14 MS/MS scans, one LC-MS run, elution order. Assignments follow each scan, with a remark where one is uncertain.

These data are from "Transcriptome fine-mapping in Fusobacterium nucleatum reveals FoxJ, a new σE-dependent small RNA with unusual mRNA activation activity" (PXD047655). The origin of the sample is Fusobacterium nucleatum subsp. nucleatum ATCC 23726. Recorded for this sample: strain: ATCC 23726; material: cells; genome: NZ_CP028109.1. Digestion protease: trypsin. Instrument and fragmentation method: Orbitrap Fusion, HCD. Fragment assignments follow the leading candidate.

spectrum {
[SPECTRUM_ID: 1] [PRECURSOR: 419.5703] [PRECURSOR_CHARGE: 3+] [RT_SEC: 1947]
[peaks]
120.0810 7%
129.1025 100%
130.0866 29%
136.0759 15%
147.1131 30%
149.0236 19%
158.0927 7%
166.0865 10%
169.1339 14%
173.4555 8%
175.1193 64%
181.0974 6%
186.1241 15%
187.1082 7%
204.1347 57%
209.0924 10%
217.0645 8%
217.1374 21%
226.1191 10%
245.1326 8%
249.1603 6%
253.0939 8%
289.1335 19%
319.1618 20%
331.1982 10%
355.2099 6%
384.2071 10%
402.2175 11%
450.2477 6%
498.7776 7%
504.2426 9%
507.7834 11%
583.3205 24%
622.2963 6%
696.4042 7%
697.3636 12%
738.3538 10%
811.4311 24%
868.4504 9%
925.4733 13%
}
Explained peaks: y(1) (147.1131), y(2) (204.1347), y(3) (319.1618), y(9)++ (507.7834), y(1)-H2O (129.1025), y(1)-NH3 (130.0866), y(2)-H2O (186.1241), y(2)-NH3 (187.1082), y(8)-H2O++ (450.2477), y(9)-H2O++ (498.7776), b(2)-NH3 (226.1191), internal PTR (355.2099), internal PTRVE (583.3205), internal PTRVEI (696.4042)
Leading candidate: KNPTRVEIN(deam)GK - secure, 99%
Error: +0.5 ppm | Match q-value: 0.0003 | Protein match: Autotransporter beta-domain protein (HMPREF0397_0488, D5RBA3) | Observed mass: 1255.689 Da | Order not fixed by the main ion series: K1-N2, P3-I8

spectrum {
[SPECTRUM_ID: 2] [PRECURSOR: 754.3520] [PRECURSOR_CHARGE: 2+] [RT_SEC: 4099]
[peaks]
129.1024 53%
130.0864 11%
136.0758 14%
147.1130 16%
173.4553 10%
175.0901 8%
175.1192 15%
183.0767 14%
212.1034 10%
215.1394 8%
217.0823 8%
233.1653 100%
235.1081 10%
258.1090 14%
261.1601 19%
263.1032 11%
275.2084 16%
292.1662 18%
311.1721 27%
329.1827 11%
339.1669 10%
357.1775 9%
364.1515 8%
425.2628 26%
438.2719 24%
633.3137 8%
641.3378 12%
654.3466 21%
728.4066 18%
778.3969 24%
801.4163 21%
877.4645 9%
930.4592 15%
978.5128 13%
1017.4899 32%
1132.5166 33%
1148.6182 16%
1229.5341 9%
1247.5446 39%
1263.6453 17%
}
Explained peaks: y(1) (147.1130), y(2) (275.2084), y(3) (438.2719), y(5) (654.3466), y(6) (801.4163), y(7) (930.4592), y(8) (1017.4899), y(9) (1132.5166), y(10) (1247.5446), b(2) (261.1601), y(1)-H2O (129.1024), y(1)-NH3 (130.0864), y(10)-H2O (1229.5341), a(2) (233.1653), internal SE (217.0823), internal FS (235.1081), internal FD (263.1032), internal YK (292.1662), internal SEF (364.1515), Imm-Y (136.0758)
Leading candidate: LFDN(deam)SEFSEYKK - secure, 99%
Error: +1.1 ppm | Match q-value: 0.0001 | Protein match: Glutaconyl-CoA decarboxylase subunit alpha (gcdA, D5RC23) | Observed mass: 1506.689 Da | Order not fixed by the main ion series: L1-F2, S8-E9

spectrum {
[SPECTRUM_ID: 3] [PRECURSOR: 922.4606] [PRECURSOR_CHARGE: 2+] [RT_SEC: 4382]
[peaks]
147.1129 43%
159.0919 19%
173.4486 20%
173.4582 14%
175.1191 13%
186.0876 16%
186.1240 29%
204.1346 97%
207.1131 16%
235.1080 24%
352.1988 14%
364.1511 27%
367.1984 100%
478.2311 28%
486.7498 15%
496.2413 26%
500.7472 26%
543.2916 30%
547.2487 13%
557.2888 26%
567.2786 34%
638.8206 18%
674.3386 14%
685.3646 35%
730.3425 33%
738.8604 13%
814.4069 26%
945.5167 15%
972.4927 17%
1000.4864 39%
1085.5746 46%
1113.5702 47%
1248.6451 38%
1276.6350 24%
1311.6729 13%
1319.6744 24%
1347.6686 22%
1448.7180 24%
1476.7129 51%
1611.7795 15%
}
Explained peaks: y(1) (147.1129), y(2) (204.1346), y(3) (367.1984), y(4) (496.2413), y(5) (567.2786), y(6) (730.3425), b(6) (685.3646), b(7) (814.4069), b(8) (1000.4864), b(8)++ (500.7472), b(9) (1113.5702), b(9)++ (557.2888), b(10) (1276.6350), b(10)++ (638.8206), b(11) (1347.6686), b(11)++ (674.3386), b(12) (1476.7129), b(12)++ (738.8604), y(2)-H2O (186.1240), y(4)-H2O (478.2311), a(8) (972.4927), a(9) (1085.5746), a(10) (1248.6451), a(11) (1319.6744), a(12) (1448.7180), internal YA-CO (207.1131), internal YA (235.1080), internal YAE (364.1511), Imm-W (159.0919)
Leading candidate: KLGRDDEWIYAEYGK as its M+1 isotope - secure, 99%
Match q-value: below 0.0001 | Protein match: Tetratricopeptide repeat protein (HMPREF0397_0477, D5RB92) | Observed mass: 1842.907 Da (M+1 peak) | Order not fixed by the main ion series: K1-D6

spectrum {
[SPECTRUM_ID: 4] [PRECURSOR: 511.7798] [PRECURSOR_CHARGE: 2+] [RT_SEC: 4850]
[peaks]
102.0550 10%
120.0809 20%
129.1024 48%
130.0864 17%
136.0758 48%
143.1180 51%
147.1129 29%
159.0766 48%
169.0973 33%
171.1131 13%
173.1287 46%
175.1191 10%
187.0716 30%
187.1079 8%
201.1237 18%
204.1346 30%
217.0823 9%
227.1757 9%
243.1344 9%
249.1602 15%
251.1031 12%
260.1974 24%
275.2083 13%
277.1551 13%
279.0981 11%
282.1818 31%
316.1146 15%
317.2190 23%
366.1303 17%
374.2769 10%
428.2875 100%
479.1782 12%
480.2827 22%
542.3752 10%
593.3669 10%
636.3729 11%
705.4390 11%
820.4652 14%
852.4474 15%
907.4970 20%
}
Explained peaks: y(1) (147.1129), y(2) (275.2083), y(3) (374.2769), y(5) (636.3729), y(7) (852.4474), b(2) (171.1131), y(1)-H2O (129.1024), y(1)-NH3 (130.0864), a(2) (143.1180), internal TDFD (479.1782), Imm-F (120.0809)
Leading candidate: GLTDFDVKK - probable, 90%
Error: +0.6 ppm | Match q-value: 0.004 | Protein match: glutamate formimidoyltransferase (ftcD, D5RBK0) | Observed mass: 1021.545 Da | Order not fixed by the main ion series: G1-L2, T3-D4, F5-D6

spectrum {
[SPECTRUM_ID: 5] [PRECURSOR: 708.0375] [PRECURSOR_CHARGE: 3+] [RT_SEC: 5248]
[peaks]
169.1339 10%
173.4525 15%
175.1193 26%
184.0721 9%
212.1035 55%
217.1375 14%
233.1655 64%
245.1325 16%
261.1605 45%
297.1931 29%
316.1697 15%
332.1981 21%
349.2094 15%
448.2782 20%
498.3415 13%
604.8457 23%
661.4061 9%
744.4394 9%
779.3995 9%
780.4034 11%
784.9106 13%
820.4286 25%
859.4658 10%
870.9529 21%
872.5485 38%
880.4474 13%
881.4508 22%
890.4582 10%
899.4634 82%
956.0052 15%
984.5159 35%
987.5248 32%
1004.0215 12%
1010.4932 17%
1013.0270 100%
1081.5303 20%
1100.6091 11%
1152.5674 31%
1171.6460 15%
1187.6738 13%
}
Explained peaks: y(1) (175.1193), y(4) (498.3415), y(5) (661.4061), y(9)++ (604.8457), y(13)++ (784.9106), y(14)++ (820.4286), y(15)++ (870.9529), y(16)++ (899.4634), y(17)++ (956.0052), y(18)++ (984.5159), y(19)++ (1013.0270), b(3) (212.1035), y(16)-H2O++ (890.4582), y(19)-H2O++ (1004.0215)
Leading candidate: PGGLGTATSGDREYVYPLLR - secure, 99%
Error: +2.4 ppm | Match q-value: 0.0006 | Protein match: 2-dehydro-3-deoxyphosphooctonate aldolase (kdsA, Q8RE91) | Observed mass: 2121.091 Da | Order not fixed by the main ion series: T8-D11, R12-V15, P17-L19

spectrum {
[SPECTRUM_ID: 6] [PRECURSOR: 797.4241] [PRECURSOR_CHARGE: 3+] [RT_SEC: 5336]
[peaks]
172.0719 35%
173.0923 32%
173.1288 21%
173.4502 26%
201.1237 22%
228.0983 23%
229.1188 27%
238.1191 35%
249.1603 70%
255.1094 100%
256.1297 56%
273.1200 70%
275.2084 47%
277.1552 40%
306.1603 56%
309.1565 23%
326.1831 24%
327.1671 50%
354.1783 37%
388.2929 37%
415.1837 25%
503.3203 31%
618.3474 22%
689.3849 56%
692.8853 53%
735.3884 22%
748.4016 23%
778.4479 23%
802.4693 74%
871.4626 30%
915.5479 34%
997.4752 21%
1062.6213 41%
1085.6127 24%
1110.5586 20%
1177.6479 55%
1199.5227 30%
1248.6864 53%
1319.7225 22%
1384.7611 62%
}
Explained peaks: y(2) (275.2084), y(3) (388.2929), y(4) (503.3203), y(6) (778.4479), y(9) (1085.6127), y(12) (1384.7611), y(12)++ (692.8853), y(15)++ (871.4626), b(2) (172.0719), b(3) (273.1200), y(13)-H2O++ (748.4016), b(3)-H2O (255.1094), b(4)-H2O (354.1783)
Leading candidate: GNTVYILDEPTTGLHFQDIKK as its M+1 isotope - probable, 90%
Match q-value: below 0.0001 | Protein match: UvrABC system protein A (uvrA, D5RCJ7) | Observed mass: 2389.250 Da (M+1 peak) | Order not fixed by the main ion series: G1-N2, V4-I6, L7-E9, P10-T12, G13-H15, F16-Q17

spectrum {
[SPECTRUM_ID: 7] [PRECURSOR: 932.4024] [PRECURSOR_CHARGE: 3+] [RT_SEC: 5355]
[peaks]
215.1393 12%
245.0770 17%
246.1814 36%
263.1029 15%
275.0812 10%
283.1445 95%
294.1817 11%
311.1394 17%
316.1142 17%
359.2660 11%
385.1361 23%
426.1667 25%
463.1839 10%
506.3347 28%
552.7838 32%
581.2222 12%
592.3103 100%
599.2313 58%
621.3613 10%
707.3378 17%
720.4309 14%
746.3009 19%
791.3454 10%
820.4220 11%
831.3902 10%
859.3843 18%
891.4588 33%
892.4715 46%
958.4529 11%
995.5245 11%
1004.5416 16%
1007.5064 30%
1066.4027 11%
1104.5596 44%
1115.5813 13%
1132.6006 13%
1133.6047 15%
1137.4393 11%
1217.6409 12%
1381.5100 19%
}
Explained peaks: y(2) (246.1814), y(3) (359.2660), y(4) (506.3347), y(5) (621.3613), y(6) (720.4309), y(8) (892.4715), y(9) (1007.5064), y(10) (1104.5596), y(10)++ (552.7838), b(2) (311.1394), b(3) (426.1667), a(2) (283.1445), internal DE (245.0770), internal FD (263.1029), internal DEA (316.1142), internal PN(deam)GD (385.1361), internal FDEA (463.1839), internal PN(deam)GDVD (599.2313)
Leading candidate: YFDEAC(cam)DFRDGNSNPN(deam)GDVDFIVK - probable, 90%
Error: +1.3 ppm | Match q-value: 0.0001 | Protein match: Oligoendopeptidase, M3 family (HMPREF0397_0887, D5RCF2) | Observed mass: 2794.185 Da | Order not fixed by the main ion series: Y1-F2, E4-N14, G17-D18, V23-K24

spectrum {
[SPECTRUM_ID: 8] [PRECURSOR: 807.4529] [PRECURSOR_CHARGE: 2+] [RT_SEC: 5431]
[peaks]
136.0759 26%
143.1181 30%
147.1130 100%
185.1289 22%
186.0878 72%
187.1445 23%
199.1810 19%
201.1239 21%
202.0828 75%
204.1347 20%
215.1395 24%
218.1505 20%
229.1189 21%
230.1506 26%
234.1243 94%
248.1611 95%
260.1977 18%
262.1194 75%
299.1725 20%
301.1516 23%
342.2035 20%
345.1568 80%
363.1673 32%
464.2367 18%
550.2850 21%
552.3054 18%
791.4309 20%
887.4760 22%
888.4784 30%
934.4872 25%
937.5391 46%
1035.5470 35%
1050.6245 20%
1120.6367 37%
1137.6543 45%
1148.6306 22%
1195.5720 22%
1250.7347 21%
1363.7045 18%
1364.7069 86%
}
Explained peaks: y(1) (147.1130), y(2) (260.1977), y(4) (552.3054), y(8) (937.5391), y(9) (1050.6245), y(10) (1137.6543), y(11) (1250.7347), b(2) (262.1194), b(3) (363.1673), y(10)-NH3 (1120.6367), b(3)-H2O (345.1568), a(2) (234.1243), internal TL-CO (187.1445), internal LS (201.1239), internal TL (215.1395), internal VE (229.1189), internal TK (230.1506), Imm-Y (136.0759)
Leading candidate: NFTLSLGTKVEYIK as its M+1 isotope - secure, 99%
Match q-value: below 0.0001 | Protein match: Outer membrane protein, OMP85 family (HMPREF0397_1768, D5REY3) | Observed mass: 1612.891 Da (M+1 peak) | Order not fixed by the main ion series: N1-F2, G7-V10, E11-Y12

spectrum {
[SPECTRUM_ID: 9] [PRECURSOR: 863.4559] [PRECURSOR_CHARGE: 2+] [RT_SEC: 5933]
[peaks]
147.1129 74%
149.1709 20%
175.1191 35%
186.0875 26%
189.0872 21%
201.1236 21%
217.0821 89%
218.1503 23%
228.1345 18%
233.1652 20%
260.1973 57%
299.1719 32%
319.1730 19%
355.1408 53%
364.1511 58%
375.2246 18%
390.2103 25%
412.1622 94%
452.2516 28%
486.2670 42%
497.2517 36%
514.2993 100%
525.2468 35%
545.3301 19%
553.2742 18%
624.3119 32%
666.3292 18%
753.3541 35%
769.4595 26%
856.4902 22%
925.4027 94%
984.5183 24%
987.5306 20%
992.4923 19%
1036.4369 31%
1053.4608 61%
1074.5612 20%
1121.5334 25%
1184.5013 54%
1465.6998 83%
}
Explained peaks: y(1) (147.1129), y(2) (260.1973), y(3) (375.2246), b(4) (486.2670), b(7) (769.4595), b(8) (856.4902), b(9) (987.5306), b(10) (1074.5612), b(13) (1465.6998), internal SFE (364.1511)
Leading candidate: IRTDLGLSMSFEDLK as its M+1 isotope - secure, 99%
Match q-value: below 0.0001 | Protein match: Phosphoribosylformylglycinamidine synthase (purL, D5RA32) | Observed mass: 1724.897 Da (M+1 peak) | Order not fixed by the main ion series: I1-D4, L5-L7, F11-E12

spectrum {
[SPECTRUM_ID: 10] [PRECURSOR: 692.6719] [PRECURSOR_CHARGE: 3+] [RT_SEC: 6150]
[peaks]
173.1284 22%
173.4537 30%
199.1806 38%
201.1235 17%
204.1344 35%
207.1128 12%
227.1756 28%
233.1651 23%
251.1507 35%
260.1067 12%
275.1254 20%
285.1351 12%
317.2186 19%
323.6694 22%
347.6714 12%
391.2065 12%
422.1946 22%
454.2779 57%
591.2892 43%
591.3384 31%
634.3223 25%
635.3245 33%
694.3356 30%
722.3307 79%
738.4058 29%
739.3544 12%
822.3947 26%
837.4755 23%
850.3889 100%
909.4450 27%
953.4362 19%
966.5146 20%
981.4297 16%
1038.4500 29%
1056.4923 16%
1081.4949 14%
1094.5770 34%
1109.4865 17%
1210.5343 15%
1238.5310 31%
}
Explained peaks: y(2) (204.1344), y(3) (317.2186), y(4) (454.2779), y(5) (591.3384), y(6) (738.4058), y(7) (837.4755), y(8) (966.5146), y(10) (1094.5770), b(3) (391.2065), b(5) (591.2892), b(6) (722.3307), b(7) (850.3889), b(8) (981.4297), b(9) (1038.4500), b(10) (1109.4865), b(11) (1238.5310), a(2) (207.1128), a(6) (694.3356), a(7) (822.3947), a(8) (953.4362), a(10) (1081.4949), a(11) (1210.5343), internal HL (251.1507), internal MQ (260.1067), internal HH (275.1254), internal FH (285.1351), internal FHH (422.1946)
Leading candidate: SFREAMQMGAEVFHHLGK as its M+1 isotope - secure, 99%
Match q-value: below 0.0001 | Protein match: Enolase (eno, Q8RI55) | Observed mass: 2074.994 Da (M+1 peak) | Order not fixed by the main ion series: S1-R3, E4-A5, G17-K18

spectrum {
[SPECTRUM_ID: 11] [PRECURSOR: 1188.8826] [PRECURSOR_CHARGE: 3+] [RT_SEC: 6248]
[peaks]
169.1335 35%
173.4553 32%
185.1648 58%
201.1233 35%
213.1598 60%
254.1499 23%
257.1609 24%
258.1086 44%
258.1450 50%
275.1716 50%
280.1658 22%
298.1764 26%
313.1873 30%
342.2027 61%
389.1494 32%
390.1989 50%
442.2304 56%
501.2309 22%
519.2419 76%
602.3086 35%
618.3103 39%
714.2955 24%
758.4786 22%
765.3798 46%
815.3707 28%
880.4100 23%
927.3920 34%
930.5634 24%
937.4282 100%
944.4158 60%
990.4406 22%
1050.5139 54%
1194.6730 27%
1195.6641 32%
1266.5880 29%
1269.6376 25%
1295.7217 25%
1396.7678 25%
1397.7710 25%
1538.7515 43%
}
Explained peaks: y(2) (275.1716), y(3) (390.1989), y(4) (519.2419), y(5) (618.3103), y(6) (765.3798), y(7) (880.4100), y(8) (937.4282), y(9) (1050.5139), y(11) (1266.5880), y(18)++ (990.4406), b(3) (313.1873), b(4) (442.2304), b(7) (815.3707), b(8) (944.4158), y(2)-H2O (257.1609), y(2)-NH3 (258.1450), y(4)-H2O (501.2309), b(8)-NH3 (927.3920), internal IS (201.1233), internal PVG (254.1499), internal QE (258.1086), internal PIS-H2O (280.1658), internal PIS (298.1764), internal QEM (389.1494)
Leading candidate: AIQEMNQEPISLETPVGSEEDSELGDFVEDQK as its M+1 isotope - probable, 90%
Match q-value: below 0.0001 | Protein match: RNA polymerase sigma factor SigA (rpoD, D5RBS4) | Observed mass: 3563.626 Da (M+1 peak) | Order not fixed by the main ion series: A1-Q3, M5-Q7, P9-T14, P15-D21, S22-E23, Q31-K32

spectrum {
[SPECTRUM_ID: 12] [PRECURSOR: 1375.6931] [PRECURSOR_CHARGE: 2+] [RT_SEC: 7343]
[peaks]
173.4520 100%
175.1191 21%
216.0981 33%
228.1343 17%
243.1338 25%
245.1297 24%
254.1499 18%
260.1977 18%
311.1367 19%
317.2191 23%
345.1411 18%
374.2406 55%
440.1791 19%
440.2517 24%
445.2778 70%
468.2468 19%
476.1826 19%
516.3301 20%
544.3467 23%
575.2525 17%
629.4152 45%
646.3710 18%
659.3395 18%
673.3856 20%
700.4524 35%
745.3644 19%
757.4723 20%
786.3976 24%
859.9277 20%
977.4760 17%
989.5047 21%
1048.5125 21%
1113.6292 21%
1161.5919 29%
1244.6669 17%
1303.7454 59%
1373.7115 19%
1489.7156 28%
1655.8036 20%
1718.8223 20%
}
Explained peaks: y(2) (260.1977), y(3) (317.2191), y(4) (374.2406), y(5) (445.2778), y(6) (544.3467), y(7) (673.3856), y(11) (1161.5919), b(4) (516.3301), b(5) (629.4152), b(6) (700.4524), b(7) (757.4723), b(10) (1113.6292), b(11) (1244.6669), b(12) (1373.7115), b(14)-NH3++ (786.3976), internal SQ (216.0981), internal VAG (228.1343), internal EL (243.1338), internal ESQ (345.1411), internal MESQ (476.1826)
Leading candidate: RFVLIAGPC(cam)VMESQELMDEVAGGIK as its M+1 isotope - favoured, 70%; RFVLIAGPC(cam)VMESQ(deam)ELMDEVAGGIK - outside chance, 30%
Either deamidation, or the instrument picked a heavier isotope.
Protein match: 2-dehydro-3-deoxyphosphooctonate aldolase (kdsA, Q8RE91) | Observed mass: 2749.372 Da (M+1 peak)

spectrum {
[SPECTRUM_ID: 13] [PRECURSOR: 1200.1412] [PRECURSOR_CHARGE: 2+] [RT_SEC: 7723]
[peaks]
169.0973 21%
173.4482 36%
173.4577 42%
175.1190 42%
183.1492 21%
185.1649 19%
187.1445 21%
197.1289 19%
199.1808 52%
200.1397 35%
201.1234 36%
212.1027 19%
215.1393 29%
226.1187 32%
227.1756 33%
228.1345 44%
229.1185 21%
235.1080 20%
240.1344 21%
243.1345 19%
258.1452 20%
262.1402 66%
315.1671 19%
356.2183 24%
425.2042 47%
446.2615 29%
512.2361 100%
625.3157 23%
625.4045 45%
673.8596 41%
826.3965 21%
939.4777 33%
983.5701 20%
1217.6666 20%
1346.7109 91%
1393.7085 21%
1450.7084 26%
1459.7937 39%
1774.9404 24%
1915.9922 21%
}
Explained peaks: y(2) (262.1402), y(3) (425.2042), y(4) (512.2361), y(5) (625.3157), y(7) (826.3965), y(8) (939.4777), b(2) (227.1756), b(3) (356.2183), b(5) (625.4045), b(8) (983.5701), b(10) (1217.6666), b(11) (1346.7109), b(11)++ (673.8596), b(12) (1459.7937), a(2) (199.1808), internal NI-CO (200.1397), internal LS (201.1234), internal PN (212.1027), internal IE-CO (215.1393), internal NI (228.1345), internal YA (235.1080), internal IE (243.1345), internal LSN (315.1671)
Leading candidate: LIELRFPNYAEILSNISYDK as its M+1 isotope - secure, 99%
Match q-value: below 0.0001 | Protein match: DNA polymerase III, beta subunit (dnaN, D5RFT5) | Observed mass: 2398.268 Da (M+1 peak) | Order not fixed by the main ion series: L4-R5, F6-N8, Y9-A10, S14-N15, D19-K20

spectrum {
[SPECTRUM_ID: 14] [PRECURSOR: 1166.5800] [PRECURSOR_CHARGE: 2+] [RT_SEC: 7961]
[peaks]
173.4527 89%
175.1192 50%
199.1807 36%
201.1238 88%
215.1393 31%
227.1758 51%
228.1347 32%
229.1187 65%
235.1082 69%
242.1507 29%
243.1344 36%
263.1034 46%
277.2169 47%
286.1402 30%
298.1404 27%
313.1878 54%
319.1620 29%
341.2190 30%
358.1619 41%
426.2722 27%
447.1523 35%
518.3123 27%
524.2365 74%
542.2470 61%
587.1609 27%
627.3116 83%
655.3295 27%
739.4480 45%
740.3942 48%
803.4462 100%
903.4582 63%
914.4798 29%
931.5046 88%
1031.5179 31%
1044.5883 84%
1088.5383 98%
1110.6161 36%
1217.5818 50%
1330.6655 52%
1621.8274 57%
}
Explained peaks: y(6) (627.3116), y(7) (740.3942), y(8) (903.4582), y(10) (1031.5179), y(11) (1088.5383), y(12) (1217.5818), y(13) (1330.6655), b(2) (229.1187), b(3) (358.1619), b(5)-H2O (542.2470), b(6)-H2O (655.3295), a(2) (201.1238)
Leading candidate: DIETTISEILEGGAYIN(-nh3)GPQTK - outside chance, 25%; DIETTISEILEGGAYINGPQ(-nh3)TK - outside chance, 10%
Too few site-determining ions to place the modification firmly.
Observed mass: 2331.145 Da